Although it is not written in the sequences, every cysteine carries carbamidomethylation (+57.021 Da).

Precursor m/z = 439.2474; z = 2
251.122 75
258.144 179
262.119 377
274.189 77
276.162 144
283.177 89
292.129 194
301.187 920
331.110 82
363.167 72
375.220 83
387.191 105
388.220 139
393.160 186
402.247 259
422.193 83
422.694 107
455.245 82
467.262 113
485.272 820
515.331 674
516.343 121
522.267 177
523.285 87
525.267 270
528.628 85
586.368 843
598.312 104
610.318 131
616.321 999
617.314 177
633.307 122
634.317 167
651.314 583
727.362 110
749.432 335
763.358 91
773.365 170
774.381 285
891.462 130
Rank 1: GAYAIQVR
Estimated probability: 0.99
Elemental formula: C39H64N12O11 | Cleavages seen: 5 of 7 | Species: Myxococcus xanthus | Measured neutral mass: 876.480 Da | Order not fixed by the main ion series: G1-A2, V7-R8
Fragment assignments: 274.189 is y2, 292.129 is b3, 363.167 is b4, 375.220 is y6++, 402.247 is y3, 515.331 is y4, 586.368 is y5, 749.432 is y6
Probably mixed in: NFMPSPGK/2 at m/z 439.22, with 262.119 is b2, 301.187 is y3, 388.220 is y4, 393.160 is b3, 485.272 is y5

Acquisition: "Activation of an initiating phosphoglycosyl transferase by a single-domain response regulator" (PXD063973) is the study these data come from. Derived from Myxococcus xanthus DK 1622. Recorded for this sample: strain: DK1622 background; material: cells. Proteolysis: trypsin. The mass spectrometer used was Orbitrap Exploris 480, with HCD as the fragmentation method.